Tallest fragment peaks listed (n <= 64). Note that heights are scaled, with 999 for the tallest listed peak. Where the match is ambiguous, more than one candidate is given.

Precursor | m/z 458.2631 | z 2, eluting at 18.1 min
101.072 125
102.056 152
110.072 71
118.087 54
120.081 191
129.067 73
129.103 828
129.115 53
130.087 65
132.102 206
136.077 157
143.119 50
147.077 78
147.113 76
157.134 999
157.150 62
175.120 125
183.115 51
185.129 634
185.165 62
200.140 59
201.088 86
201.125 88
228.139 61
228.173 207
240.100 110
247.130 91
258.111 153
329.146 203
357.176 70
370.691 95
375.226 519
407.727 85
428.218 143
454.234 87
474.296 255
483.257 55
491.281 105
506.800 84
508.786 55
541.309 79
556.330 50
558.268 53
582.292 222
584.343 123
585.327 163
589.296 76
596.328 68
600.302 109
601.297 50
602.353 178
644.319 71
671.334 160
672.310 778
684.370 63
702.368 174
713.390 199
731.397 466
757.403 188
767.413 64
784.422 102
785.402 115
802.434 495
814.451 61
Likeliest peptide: LAEQVKDL
ID confidence: 99%
Next best: -
Chemical formula: C40H70N10O14 | Calculated mass: 914.5073 Da | Bond coverage: 7 of 7 | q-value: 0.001 | Precursor neutral mass: 914.512 Da | Specificity: one end was not made by the enzyme | Residues whose order the peaks leave open: none
Peak identities:
101.072 125 imm Q
102.056 152 imm E
110.072 71 ?
118.087 54 ?
120.081 191 ?
129.067 73 ?
129.103 828 ?
129.115 53 ?
130.087 65 ?
132.102 206 y1
136.077 157 ?
143.119 50 ?
147.077 78 ?
147.113 76 ?
157.134 999 a2
157.150 62 ?
175.120 125 ?
183.115 51 ?
185.129 634 b2
185.165 62 ?
200.140 59 ?
201.088 86 int AE
201.125 88 ?
228.139 61 ?
228.173 207 int VK
240.100 110 int EQ-H2O
247.130 91 y2
258.111 153 int EQ
329.146 203 int AEQ
357.176 70 int EQV
370.691 95 ?
375.226 519 y3
407.727 85 ?
428.218 143 int AEQV
454.234 87 ?
474.296 255 y4
483.257 55 ?
491.281 105 ?
506.800 84 ?
508.786 55 ?
541.309 79 ?
556.330 50 ?
558.268 53 ?
582.292 222 ?
584.343 123 y5-H2O
585.327 163 y5-NH3
589.296 76 ?
596.328 68 ?
600.302 109 ?
601.297 50 ?
602.353 178 y5
644.319 71 ?
671.334 160 ?
672.310 778 ?
684.370 63 ?
702.368 174 ?
713.390 199 y6-H2O
731.397 466 y6
757.403 188 ?
767.413 64 ?
784.422 102 b7
785.402 115 y7-NH3
802.434 495 y7
814.451 61 ?

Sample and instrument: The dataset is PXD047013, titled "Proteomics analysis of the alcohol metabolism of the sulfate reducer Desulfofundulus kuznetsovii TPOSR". The biological material was derived from Desulfofundulus sp. TPOSR. The sample: strain: TPOSR (DSM 110707); genome: GCF_011393055.1; material: cells; time: mid-exponential phase. Digestion protease: trypsin. Setup: Orbitrap Exploris 480, HCD.